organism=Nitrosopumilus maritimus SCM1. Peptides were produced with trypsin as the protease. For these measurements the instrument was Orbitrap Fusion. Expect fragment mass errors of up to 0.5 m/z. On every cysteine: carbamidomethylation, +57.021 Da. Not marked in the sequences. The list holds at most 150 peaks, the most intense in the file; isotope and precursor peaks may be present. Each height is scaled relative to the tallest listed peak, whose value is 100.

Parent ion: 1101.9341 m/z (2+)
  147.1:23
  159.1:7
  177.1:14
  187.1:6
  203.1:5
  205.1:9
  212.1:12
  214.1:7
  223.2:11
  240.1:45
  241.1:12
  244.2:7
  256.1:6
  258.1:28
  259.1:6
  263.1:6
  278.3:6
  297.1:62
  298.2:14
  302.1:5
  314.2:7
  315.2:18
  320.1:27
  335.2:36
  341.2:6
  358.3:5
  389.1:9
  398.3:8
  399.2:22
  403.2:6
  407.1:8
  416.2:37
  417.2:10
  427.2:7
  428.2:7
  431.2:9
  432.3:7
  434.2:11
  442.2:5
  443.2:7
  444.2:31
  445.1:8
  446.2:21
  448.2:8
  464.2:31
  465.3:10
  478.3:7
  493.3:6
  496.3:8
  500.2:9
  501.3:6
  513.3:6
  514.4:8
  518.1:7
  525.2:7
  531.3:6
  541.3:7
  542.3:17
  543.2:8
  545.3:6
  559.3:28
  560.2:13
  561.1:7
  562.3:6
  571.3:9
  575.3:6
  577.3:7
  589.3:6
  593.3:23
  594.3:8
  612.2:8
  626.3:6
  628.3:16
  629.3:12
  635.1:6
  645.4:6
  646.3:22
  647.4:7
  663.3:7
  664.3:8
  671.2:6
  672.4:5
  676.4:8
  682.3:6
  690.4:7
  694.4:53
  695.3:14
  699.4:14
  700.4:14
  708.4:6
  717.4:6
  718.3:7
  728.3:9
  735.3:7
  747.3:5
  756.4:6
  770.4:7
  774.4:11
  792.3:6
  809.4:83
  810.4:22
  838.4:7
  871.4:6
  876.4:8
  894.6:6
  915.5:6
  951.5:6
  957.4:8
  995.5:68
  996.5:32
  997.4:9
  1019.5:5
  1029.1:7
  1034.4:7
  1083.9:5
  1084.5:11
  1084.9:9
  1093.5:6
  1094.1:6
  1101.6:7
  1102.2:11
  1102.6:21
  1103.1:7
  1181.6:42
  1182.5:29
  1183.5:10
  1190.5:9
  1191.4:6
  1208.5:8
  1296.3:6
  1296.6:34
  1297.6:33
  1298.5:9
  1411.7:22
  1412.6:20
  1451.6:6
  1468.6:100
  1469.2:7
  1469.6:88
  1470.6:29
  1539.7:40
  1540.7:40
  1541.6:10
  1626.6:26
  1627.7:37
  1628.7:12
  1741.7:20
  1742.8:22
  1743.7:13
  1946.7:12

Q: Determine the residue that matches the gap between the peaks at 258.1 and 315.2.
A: A residue mass of 57.0, that of glycine (G), matches the observed gap of 57.1.

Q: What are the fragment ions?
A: 147.1 -> y1; 278.3 -> y2; 335.2 -> y3; 464.2 -> y4; 593.3 -> y5; 694.4 -> y6; 809.4 -> y7; 995.5 -> y8; 1181.6 -> y9; 1296.6 -> y10; 1411.7 -> y11; 1468.6 -> y12; 1539.7 -> y13; 770.4 -> y13++; 1626.6 -> y14; 1741.7 -> y15; 871.4 -> y15++; 258.1 -> b2; 315.2 -> b3; 577.3 -> b5; 664.3 -> b6; 735.3 -> b7; 1208.5 -> b11; 446.2 -> y4-H2O; 575.3 -> y5-H2O; 676.4 -> y6-H2O; 1451.6 -> y12-NH3; 240.1 -> b2-H2O; 297.1 -> b3-H2O; 444.2 -> b4-H2O; 559.3 -> b5-H2O; 646.3 -> b6-H2O; 717.4 -> b7-H2O; 718.3 -> b7-NH3; 774.4 -> b8-H2O; 1190.5 -> b11-H2O; 434.2 -> a4; 159.1 -> imm(W); 465.3 -> y4 isotope; 594.3 -> y5 isotope; 695.3 -> y6 isotope; 810.4 -> y7 isotope; 996.5 -> y8 isotope; 1182.5 -> y9 isotope; 1297.6 -> y10 isotope; 1412.6 -> y11 isotope; 1540.7 -> y13 isotope; 1742.8 -> y15 isotope

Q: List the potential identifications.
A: EQGFDSAGDDWWDTEEGMK
Reliability: secure, 99%
Could also be: none close

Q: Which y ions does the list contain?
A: y1, y2, y3, y4, y5, y6, y7, y8, y9, y10, y11, y12, y13, y14 and y15.